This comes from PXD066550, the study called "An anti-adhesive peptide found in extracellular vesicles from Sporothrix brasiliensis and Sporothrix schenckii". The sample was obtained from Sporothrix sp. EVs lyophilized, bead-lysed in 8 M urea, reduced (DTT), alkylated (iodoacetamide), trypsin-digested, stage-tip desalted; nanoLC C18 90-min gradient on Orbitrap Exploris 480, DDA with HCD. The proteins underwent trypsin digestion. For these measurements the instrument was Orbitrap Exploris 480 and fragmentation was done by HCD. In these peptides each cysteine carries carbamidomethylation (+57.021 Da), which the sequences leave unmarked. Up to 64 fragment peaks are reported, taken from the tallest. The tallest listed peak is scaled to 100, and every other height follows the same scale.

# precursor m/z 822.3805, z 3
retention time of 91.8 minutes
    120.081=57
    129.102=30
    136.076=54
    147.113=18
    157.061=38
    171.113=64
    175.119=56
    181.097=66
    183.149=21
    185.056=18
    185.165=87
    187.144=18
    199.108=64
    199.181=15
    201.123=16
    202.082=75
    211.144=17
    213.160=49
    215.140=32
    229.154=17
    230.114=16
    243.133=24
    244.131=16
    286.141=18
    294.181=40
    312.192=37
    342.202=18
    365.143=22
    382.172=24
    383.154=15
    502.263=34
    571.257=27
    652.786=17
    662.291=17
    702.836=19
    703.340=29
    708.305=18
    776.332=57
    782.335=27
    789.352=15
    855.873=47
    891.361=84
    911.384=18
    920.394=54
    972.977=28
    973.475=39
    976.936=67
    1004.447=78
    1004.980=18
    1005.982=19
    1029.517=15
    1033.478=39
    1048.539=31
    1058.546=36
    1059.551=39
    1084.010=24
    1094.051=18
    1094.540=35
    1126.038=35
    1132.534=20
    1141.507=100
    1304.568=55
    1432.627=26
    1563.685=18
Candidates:
- SNPTLLEFMQYHIDNCPTER (very strong, 99%)
Molecular formula: C106H161N29O35S2
Monoisotopic mass: 2464.1151 Da
Mass error: +1.8 ppm
Intensity explained: 65%
Cleavages seen: 16 of 19
Neutral mass: 2464.120 Da
Stretches of unproven order: S1-N2, P17-E19
Peak labels: y9 (1141.507), y7 (891.361), y8 (1004.447), b2 (202.082), y15++ (976.936), int(PT-H2O) (181.097), int(PT) (199.108), int(PT-CO) (171.113), y6 (776.332), Imm-F (120.081), y1 (175.119), y10 (1304.568), Imm-Y (136.076), y14++ (920.394), y13++ (855.873), int(PTL-H2O) (294.181), y16++ (1033.478), int(PTL) (312.192), y4 (502.263), int(TL) (215.140), y12++ (782.335), y9++ (571.257), y11 (1432.627), b4-H2O (382.172), int(LE) (243.133), y17++ (1084.010), y18++ (1132.534), y11-NH3++ (708.305), int(TL-CO) (187.144), y14-H2O++ (911.384), b2-NH3 (185.056), y5 (662.291), y10++ (652.786), b4-NH3 (383.154)